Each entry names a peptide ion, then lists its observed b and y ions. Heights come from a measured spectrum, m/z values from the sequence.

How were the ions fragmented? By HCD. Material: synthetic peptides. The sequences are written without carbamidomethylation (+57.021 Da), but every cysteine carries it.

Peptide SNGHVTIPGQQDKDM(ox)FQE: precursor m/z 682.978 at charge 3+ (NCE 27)
mz=148.060, intensity=39, ion=y1+
mz=276.119, intensity=12, ion=y2+
mz=396.163, intensity=9, ion=b4+
mz=403.711, intensity=3, ion=b8++
mz=423.187, intensity=3, ion=y3+
mz=432.222, intensity=2, ion=b9++
mz=495.231, intensity=19, ion=b5+
mz=496.251, intensity=10, ion=b10++
mz=528.719, intensity=1, ion=y8++
mz=560.281, intensity=5, ion=b11++
mz=596.279, intensity=32, ion=b6+
mz=669.785, intensity=25, ion=y11++
mz=709.363, intensity=100, ion=b7+
mz=739.355, intensity=15, ion=b14++
mz=812.873, intensity=41, ion=b15++
mz=863.437, intensity=11, ion=b9+
mz=886.407, intensity=24, ion=b16++
mz=894.915, intensity=3, ion=y15++
mz=928.372, intensity=10, ion=y7+
mz=950.436, intensity=7, ion=b17++
mz=991.496, intensity=8, ion=b10+
mz=1056.430, intensity=7, ion=y8+
mz=1241.510, intensity=2, ion=y10+

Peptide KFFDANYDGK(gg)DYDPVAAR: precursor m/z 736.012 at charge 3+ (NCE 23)
mz=175.119, intensity=6, ion=y1+
mz=246.156, intensity=7, ion=y2+
mz=257.161, intensity=10, ion=y5++
mz=276.171, intensity=7, ion=b2+
mz=317.193, intensity=11, ion=y3+
mz=416.262, intensity=3, ion=y4+
mz=423.239, intensity=6, ion=b3+
mz=513.314, intensity=100, ion=y5+
mz=538.266, intensity=11, ion=b4+
mz=574.788, intensity=11, ion=y9++
mz=603.299, intensity=29, ion=y10++
mz=609.303, intensity=6, ion=b5+
mz=628.341, intensity=35, ion=y6+
mz=650.801, intensity=21, ion=b10++
mz=660.813, intensity=9, ion=y11++
mz=708.315, intensity=30, ion=b11++
mz=723.346, intensity=10, ion=b6+
mz=742.344, intensity=6, ion=y12++
mz=789.847, intensity=10, ion=b12++
mz=791.405, intensity=30, ion=y7+
mz=799.366, intensity=5, ion=y13++
mz=834.884, intensity=7, ion=y14++
mz=847.360, intensity=35, ion=b13++
mz=886.409, intensity=8, ion=b7+
mz=892.398, intensity=6, ion=y15++
mz=906.432, intensity=43, ion=y8+
mz=945.421, intensity=3, ion=b15++
mz=965.932, intensity=12, ion=y16++
mz=980.939, intensity=2, ion=b16++
mz=1001.436, intensity=16, ion=b8+
mz=1016.458, intensity=2, ion=b17++
mz=1039.466, intensity=13, ion=y17++
mz=1058.458, intensity=5, ion=b9+
mz=1148.569, intensity=1, ion=y9+
mz=1205.591, intensity=3, ion=y10+
mz=1320.618, intensity=2, ion=y11+

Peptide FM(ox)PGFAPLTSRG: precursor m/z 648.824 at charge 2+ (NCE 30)
mz=295.111, intensity=18, ion=b2+
mz=315.682, intensity=1, ion=y6++
mz=420.220, intensity=1, ion=y4+
mz=501.772, intensity=35, ion=y10++
mz=575.290, intensity=2, ion=y11++
mz=630.357, intensity=32, ion=y6+
mz=701.394, intensity=14, ion=y7+
mz=848.462, intensity=7, ion=y8+
mz=905.484, intensity=7, ion=y9+
mz=1002.537, intensity=100, ion=y10+